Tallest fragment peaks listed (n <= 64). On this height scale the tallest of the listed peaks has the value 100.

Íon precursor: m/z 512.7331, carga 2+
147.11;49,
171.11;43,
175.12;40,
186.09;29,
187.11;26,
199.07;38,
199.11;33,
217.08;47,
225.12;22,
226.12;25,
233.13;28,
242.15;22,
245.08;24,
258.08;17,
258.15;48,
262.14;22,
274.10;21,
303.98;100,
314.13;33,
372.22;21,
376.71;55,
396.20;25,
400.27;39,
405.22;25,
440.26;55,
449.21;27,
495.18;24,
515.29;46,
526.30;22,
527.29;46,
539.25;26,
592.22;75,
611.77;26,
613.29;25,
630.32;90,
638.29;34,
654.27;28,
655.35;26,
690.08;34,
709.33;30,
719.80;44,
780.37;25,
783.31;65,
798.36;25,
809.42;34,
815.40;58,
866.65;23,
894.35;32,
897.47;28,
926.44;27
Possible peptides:
- IQEDYNDK - highly likely, 90%
PTMs: none
Theoretical neutral mass: 1023.4509 Da
Explained intensity: 15%
Cleavages seen: 5 of 7
Organism: Bos taurus
Order not shown by the fragments: I1-Q2, Y5-N6
Marked peaks: y6 783.31; y1 147.11; y7-NH3 894.35; y5 654.27; y4 539.25; y2 262.14; b2 242.15; b2-NH3 225.12

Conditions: This one is from Bos taurus. Experimental condition: material: testes parenchyma. Digested with trypsin. Spectra from Q Exactive, fragmentation method HCD.